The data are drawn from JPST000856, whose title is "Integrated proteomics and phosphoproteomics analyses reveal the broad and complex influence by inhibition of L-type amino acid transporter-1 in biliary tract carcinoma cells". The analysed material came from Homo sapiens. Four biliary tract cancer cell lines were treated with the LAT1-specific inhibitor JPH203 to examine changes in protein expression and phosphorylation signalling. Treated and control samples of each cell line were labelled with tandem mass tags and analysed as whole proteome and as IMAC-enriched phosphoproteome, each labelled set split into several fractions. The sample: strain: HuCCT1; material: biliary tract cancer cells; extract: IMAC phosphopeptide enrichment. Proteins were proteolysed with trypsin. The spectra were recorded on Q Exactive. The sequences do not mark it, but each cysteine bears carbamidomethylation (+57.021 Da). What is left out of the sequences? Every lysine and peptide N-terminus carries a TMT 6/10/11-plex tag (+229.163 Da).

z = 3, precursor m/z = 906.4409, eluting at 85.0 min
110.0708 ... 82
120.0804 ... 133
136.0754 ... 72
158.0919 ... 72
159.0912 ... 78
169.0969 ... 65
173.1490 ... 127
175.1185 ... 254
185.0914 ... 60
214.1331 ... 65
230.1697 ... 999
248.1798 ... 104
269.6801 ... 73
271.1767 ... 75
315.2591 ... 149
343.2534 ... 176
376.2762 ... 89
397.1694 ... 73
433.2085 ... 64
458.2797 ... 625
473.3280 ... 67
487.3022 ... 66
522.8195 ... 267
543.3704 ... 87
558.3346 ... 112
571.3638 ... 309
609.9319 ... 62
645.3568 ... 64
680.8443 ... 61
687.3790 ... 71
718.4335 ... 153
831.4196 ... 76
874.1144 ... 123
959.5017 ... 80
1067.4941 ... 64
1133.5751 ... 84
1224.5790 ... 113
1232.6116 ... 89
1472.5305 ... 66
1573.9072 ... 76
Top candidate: IDLFGS[Phospho]DNEEEDKEAAQLR (prob. 0.99)
Modifications: phosphorylation on S6
Elemental formula: C107[13C]8H184N27[15N]2O44P
Calculated monoisotopic mass: 2716.2999 Da
Mass error: +0.4 ppm
Backbone bonds with an ion: 9 of 18
Order not shown by the fragments: G5-D12, A16-L18
Ions assigned: y1 = 175.1185, y4 = 487.3022, y5 = 558.3346, y6 = 687.3790, y7 2+ = 522.8195, b1 = 343.2534, b2 = 458.2797, b3 = 571.3638, b4 = 718.4335, y1-NH3 = 158.0919, y2-NH3 = 271.1767, b7-H3PO4 = 959.5017, a1 = 315.2591, a3 = 543.3704, internal-DLFG = 433.2085, Imm-F = 120.0804, cleaved tag = 230.1697